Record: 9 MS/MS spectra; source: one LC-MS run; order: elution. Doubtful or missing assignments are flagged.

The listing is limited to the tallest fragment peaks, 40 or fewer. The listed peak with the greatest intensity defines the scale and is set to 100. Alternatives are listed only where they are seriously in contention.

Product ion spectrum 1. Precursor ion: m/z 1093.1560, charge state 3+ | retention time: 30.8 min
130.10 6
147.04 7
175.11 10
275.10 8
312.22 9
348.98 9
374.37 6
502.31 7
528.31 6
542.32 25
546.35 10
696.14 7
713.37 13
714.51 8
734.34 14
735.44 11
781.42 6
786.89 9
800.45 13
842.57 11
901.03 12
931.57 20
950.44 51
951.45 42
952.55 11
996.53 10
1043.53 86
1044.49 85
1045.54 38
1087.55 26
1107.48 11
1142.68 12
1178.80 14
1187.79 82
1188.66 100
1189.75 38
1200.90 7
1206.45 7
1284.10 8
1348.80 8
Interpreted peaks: 147.04 is y1, 275.10 is y2, 374.37 is y3, 502.31 is y4, 713.37 is y6, 842.57 is y7, 800.45 is y14 2+, 996.53 is y27 3+, 1206.45 is b11, 130.10 is y1-NH3, 175.11 is a2, 714.51 is y6 isotope
ID: DSSHNSTNSEFAAEAEGQNDTIEEPNKVQK with an M+1 precursor
Confidence: more likely than not
Also possible: DSSHN[Deamidated]STNSEFAAEAEGQNDTIEEPNKVQK - less likely

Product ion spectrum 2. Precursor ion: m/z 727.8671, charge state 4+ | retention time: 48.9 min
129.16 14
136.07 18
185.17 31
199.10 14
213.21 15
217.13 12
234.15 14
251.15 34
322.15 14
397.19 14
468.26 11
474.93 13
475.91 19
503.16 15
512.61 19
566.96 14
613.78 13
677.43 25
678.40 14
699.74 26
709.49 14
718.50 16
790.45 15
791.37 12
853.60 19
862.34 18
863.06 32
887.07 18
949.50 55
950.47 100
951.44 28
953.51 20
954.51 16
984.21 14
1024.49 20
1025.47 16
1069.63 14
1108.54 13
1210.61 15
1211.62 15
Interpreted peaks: 677.43 is y5, 790.45 is y6, 953.51 is y7, 1024.49 is y8, 1210.61 is y9, 1069.63 is y18 2+, 863.06 is y22 3+, 251.15 is b2, 322.15 is b3, 699.74 is b14 2+, 566.96 is b16 3+, 512.61 is b15 3+ or y8 2+, 136.07 is immonium Y, 678.40 is y5 isotope, 1025.47 is y8 isotope
ID: LHAVLVHEGQANAGHYWAYIYNQPR with an M+1 precursor
Confidence: highly likely
Stretches of unproven order: L1-H2, V4-H7, E8-G14, H15-Y16, Y21-R25

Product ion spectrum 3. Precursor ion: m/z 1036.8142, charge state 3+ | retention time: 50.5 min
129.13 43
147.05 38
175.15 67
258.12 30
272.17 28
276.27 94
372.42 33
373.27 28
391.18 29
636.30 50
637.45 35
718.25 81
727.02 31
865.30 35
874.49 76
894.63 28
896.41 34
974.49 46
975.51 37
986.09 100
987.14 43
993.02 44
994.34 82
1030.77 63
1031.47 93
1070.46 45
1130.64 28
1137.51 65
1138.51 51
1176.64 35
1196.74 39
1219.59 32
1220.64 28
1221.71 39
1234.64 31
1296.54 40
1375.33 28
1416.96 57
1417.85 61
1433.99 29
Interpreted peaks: 147.05 is y1, 276.27 is y2, 391.18 is y3, 718.25 is y6, 974.49 is y9, 986.09 is y18 2+, 1176.64 is y21 2+, 1433.99 is y26 2+, 1137.51 is b10, 636.30 is b17 3+, 1416.96 is b26 2+, 129.13 is y1-H2O, 1030.77 is parent-H2O 3+, 1138.51 is b10 isotope
ID: LQNGDLDHMIPQHCSSELDGKAPMVDEK with an M+1 precursor
Confidence: more likely than not
Also possible: LQN[+0.9840]GDLDHMIPQHCSSELDGKAPMVDEK - less likely

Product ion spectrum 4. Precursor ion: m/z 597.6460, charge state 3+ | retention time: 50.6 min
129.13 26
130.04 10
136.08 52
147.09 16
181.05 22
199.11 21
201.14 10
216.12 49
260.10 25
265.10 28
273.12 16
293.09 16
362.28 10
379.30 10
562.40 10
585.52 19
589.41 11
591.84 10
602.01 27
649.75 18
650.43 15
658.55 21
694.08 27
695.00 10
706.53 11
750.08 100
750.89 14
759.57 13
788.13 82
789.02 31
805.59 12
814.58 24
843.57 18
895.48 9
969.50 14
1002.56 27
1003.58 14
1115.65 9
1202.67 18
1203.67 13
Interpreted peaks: 147.09 is y1, 362.28 is y3, 589.41 is y5, 1002.56 is y9, 1115.65 is y10, 1202.67 is y11, 602.01 is y11 2+, 694.08 is y13 2+, 759.57 is y14 2+, 788.13 is y15 2+, 216.12 is b2, 273.12 is b3, 129.13 is y1-H2O, 199.11 is b2-NH3, 658.55 is y12 2+ or b13 2+, 1003.58 is y9 isotope, 1203.67 is y11 isotope
ID: SQGMALSLGDKINLSQK with an M+1 precursor
Confidence: less likely

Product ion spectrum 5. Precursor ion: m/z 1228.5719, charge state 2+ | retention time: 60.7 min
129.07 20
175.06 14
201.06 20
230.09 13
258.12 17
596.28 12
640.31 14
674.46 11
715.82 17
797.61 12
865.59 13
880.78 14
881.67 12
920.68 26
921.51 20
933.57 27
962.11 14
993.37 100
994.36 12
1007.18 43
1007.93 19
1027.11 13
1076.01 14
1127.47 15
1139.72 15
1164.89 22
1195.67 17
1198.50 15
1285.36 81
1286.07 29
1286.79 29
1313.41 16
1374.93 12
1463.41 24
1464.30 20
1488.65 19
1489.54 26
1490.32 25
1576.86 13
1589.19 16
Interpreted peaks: 640.31 is y6, 1127.47 is y10, 1313.41 is y11, 258.12 is b2, 596.28 is b5, 933.57 is b8, 230.09 is a2, 129.07 is a1 or y1-H2O, 993.37 is b17-H2O 2+ or b17-NH3 2+
ID: RTPLQHEAPLWMDQLCT[-18.0106]GCM[+15.9949]K
Confidence: less likely

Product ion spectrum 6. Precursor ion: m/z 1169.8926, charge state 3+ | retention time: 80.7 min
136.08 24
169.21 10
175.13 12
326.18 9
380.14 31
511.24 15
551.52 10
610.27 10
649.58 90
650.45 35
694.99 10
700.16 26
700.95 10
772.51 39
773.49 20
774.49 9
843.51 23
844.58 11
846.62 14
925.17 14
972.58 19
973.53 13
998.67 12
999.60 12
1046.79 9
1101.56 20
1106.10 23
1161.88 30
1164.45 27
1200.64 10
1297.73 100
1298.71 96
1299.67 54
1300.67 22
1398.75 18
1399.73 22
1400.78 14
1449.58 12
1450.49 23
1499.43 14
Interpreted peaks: 175.13 is y1, 772.51 is y7, 843.51 is y8, 972.58 is y9, 1101.56 is y10, 551.52 is y10 2+, 1200.64 is y11, 1297.73 is y12, 649.58 is y12 2+, 1398.75 is y13, 700.16 is y13 2+, 1449.58 is y26 2+, 380.14 is b3, 511.24 is b4, 610.27 is b5, 925.17 is b16 2+, 998.67 is b17 2+, 1399.73 is a13, 136.08 is immonium Y, 773.49 is y7 isotope, 844.58 is y8 isotope, 973.53 is y9 isotope, 1298.71 is y12 isotope
ID: TDYMVGSYGPRAEEYEFLTPVEEAPKGMLAR with an M+1 precursor
Confidence: less likely

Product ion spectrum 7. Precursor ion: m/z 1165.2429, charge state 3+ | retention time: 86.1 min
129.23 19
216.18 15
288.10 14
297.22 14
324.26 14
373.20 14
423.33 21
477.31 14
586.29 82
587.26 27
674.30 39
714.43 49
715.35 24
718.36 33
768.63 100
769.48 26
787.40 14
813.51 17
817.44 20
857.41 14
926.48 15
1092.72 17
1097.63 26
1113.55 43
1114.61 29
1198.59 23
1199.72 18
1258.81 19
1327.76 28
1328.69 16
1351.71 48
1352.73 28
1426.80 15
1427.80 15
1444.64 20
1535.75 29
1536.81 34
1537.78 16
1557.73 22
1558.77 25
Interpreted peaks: 674.30 is y6, 787.40 is y7, 1113.55 is y10, 1535.75 is y14, 768.63 is y14 2+, 857.41 is b7, 1444.64 is b14, 1557.73 is b15, 297.22 is b3-H2O, 1198.59 is b11-NH3, 1114.61 is y10 isotope, 1199.72 is b11-NH3 isotope, 1536.81 is y14 isotope, 1558.77 is b15 isotope
ID: INSFEEHVASTSAALPSCLPPEVPTQLPGQNMK with an M+1 precursor
Confidence: highly likely

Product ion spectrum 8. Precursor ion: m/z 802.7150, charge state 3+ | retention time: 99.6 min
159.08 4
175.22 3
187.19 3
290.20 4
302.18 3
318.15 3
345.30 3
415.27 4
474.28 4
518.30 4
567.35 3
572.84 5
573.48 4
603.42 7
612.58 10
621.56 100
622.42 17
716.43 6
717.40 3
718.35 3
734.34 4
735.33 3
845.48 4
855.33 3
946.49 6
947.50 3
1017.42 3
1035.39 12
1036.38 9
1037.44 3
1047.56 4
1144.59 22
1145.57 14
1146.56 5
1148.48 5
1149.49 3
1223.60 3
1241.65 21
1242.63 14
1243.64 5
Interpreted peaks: 175.22 is y1, 345.30 is y3, 474.28 is y4, 603.42 is y5, 302.18 is y5 2+, 716.43 is y6, 845.48 is y7, 946.49 is y8, 1047.56 is y9, 1144.59 is y10, 572.84 is y10 2+, 1241.65 is y11, 621.56 is y11 2+, 1223.60 is y11-H2O, 612.58 is y11-H2O 2+, 717.40 is y6 isotope, 947.50 is y8 isotope, 1145.57 is y10 isotope, 1242.63 is y11 isotope
ID: WM[+15.9949]EACLGEDLPPTTELEEGLR with an M+1 precursor
Confidence: highly likely

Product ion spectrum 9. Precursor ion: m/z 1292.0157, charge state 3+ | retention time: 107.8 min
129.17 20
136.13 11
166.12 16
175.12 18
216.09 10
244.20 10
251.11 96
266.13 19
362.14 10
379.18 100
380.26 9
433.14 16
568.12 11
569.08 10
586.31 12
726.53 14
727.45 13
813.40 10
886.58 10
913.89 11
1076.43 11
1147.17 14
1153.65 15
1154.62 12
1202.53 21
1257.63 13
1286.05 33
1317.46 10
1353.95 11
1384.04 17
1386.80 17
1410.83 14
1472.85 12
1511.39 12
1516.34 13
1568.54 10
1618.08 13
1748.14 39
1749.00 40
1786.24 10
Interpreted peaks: 175.12 is y1, 266.13 is y4 2+, 726.53 is y6, 1153.65 is y10, 1410.83 is y12, 1386.80 is y23 2+, 1618.08 is y27 2+, 1748.14 is y29 2+, 251.11 is b2, 379.18 is b3, 362.14 is b3-NH3, 1286.05 is parent-H2O 3+, 136.13 is immonium Y, 380.26 is b3 isotope
ID: IHQPYTLTFAELVEDYEHYIKEGLEKPVEIIR with an M+1 precursor
Confidence: highly likely
Stretches of unproven order: I1-H2, P4-Y5, T6-F9, A10-I20, K21-E22, G23-K26, P27-V28, E29-I31

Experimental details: Sample from Homo sapiens. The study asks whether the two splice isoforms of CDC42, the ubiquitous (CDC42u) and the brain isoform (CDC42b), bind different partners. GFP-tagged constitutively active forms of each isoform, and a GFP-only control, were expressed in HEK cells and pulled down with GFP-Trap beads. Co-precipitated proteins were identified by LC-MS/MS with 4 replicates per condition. The sample: strain: HEK; material: cell lysate; extract: GFP-Trap immunoprecipitation, on-bead trypsin/LysC digest; time: 2 days after transfection. Proteolysis was carried out with trypsin. The spectra come from Orbitrap Fusion, and fragmentation was by HCD. Fragments were measured at unit resolution, so match them within 0.5 m/z.